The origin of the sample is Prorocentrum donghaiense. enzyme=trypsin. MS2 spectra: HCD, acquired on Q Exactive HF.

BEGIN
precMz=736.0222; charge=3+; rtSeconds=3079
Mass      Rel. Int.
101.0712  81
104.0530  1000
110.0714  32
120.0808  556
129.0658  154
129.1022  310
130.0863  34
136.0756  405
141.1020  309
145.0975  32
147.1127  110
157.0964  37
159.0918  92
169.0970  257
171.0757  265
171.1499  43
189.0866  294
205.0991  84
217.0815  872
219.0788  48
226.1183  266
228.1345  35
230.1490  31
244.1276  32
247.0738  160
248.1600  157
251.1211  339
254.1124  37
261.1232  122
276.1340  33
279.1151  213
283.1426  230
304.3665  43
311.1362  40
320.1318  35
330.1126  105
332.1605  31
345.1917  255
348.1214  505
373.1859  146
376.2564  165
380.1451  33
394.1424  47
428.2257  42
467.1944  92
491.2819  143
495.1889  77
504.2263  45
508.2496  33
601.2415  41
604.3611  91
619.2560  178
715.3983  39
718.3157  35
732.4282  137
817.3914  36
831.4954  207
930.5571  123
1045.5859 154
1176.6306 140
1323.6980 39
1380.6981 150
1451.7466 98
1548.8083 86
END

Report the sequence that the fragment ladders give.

From precursor m/z 736.0222 and charge 3+, the neutral mass comes to 2205.045 Da.

We read the y series from the C-terminus, starting from water plus a proton (19.018):
y1 147.1127: +128.0949 = K
y2 248.1600: +101.0473 = T
y3 376.2564: +128.0964 = K
y4 491.2819: +115.0255 = D
y5 604.3611: +113.0792 = L/I
y6 732.4282: +128.0671 = Q
y7 831.4954: +99.0672 = V
y8 930.5571: +99.0617 = V
y9 1045.5859: +115.0288 = D
y10 1176.6306: +131.0447 = M
y11 1323.6980: +147.0674 = F
y? 1451.7466: +128.0486 = a mass that would fit Q, or A + G
y? 1548.8083: +97.0617 = P
Last y ion to MH+: 657.24 = a gap that this step does not resolve

Series: b; read from: N-terminus; start: a proton (1.007):
b2 217.0815: +216.0742 = a mass that would fit C + L/I, or D + T, or E + S
b3 348.1214: +131.0399 = M
b4 495.1889: +147.0675 = F

b 495.1889 plus y 1548.8083 differs from the neutral mass plus two protons by 163.06 = Y

The steps fix {216.0742}MFYP{128.0486}FMDVVQLDKTK, where a mass stands for residues that they leave open. Any L could be I.

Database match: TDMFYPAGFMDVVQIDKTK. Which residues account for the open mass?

- TD: calculated 216.075, observed 216.0742
- AG: calculated 128.059, observed 128.0486
Peptide mass: 2205.049 Da (calculated).

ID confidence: high, 99%
Explained peaks: imm(M) at 104.0530, b2 at 217.0815, imm(F) at 120.0808, b3 at 348.1214, imm(Y) at 136.0756, internal MF-CO at 251.1211, y1-H2O at 129.1022, internal PA-CO at 141.1020, a2 at 189.0866, internal PAG at 226.1183, internal PA at 169.0970, internal FY-CO at 283.1426, internal MF at 279.1151, y7 at 831.4954, internal PAGFMD at 619.2560, y3 at 376.2564, internal DM at 247.0738, y2 at 248.1600, internal AG at 129.0658, y9 at 1045.5859, y12 at 1380.6981, internal PAGF at 373.1859, y4 at 491.2819, y10 at 1176.6306, y6 at 732.4282, y8 at 930.5571, internal YP at 261.1232, y1 at 147.1127, b3-H2O at 330.1126, y13 at 1451.7466, a4 at 467.1944, y5 at 604.3611, y14 at 1548.8083, imm(Q) at 101.0712, b4 at 495.1889, internal DM-CO at 219.0788, internal DMF at 394.1424, internal PAGFM at 504.2263, internal FY at 311.1362, y6-NH3 at 715.3983, y11 at 1323.6980, internal VQ at 228.1345, a3 at 320.1318, y1-NH3 at 130.0863, internal AGF at 276.1340, internal DK at 244.1276, internal YPA at 332.1605, y2-H2O at 230.1490